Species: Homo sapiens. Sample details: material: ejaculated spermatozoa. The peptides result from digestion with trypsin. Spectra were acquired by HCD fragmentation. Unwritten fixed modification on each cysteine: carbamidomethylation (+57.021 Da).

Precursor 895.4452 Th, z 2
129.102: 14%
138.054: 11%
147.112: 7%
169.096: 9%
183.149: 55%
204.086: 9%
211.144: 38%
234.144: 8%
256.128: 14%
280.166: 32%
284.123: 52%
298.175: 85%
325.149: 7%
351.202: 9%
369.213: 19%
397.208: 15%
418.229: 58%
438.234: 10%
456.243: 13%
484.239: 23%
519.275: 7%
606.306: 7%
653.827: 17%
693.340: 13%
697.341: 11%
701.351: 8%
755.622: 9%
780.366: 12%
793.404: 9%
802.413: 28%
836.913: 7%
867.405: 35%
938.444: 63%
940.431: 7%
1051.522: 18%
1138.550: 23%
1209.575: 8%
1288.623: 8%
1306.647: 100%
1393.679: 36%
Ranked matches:
1) DAPISPASIASSSSTPSSK [firm]
Modified residues: none
Calculated monoisotopic mass: 1788.8741 Da
Mass error: +1.0 ppm
Intensity explained: 91%
Cleavages seen: 15 of 18
Organism: Homo sapiens
Observed mass: 1788.876 Da
Stretches of unproven order: D1-A2, P6-A7, P16-S17
Ion assignments:
129.102: 14% <y1-H2O>
138.054: 11% <?>
147.112: 7% <y1>
169.096: 9% <internal AP>
183.149: 55% <internal PI-CO>
204.086: 9% <?>
211.144: 38% <internal PI>
234.144: 8% <y2>
256.128: 14% <a3>
280.166: 32% <internal PIS-H2O>
284.123: 52% <b3>
298.175: 85% <internal PIS>
325.149: 7% <?>
351.202: 9% <?>
369.213: 19% <a4>
397.208: 15% <b4>
418.229: 58% <y4>
438.234: 10% <?>
456.243: 13% <a5>
484.239: 23% <b5>
519.275: 7% <y5>
606.306: 7% <y6>
653.827: 17% <y14++>
693.340: 13% <y7>
697.341: 11% <y15++>
701.351: 8% <?>
755.622: 9% <?>
780.366: 12% <y8>
793.404: 9% <y17-H2O++>
802.413: 28% <y17++>
836.913: 7% <?>
867.405: 35% <y9>
938.444: 63% <y10>
940.431: 7% <?>
1051.522: 18% <y11>
1138.550: 23% <y12>
1209.575: 8% <?>
1288.623: 8% <y14-H2O>
1306.647: 100% <y14>
1393.679: 36% <y15>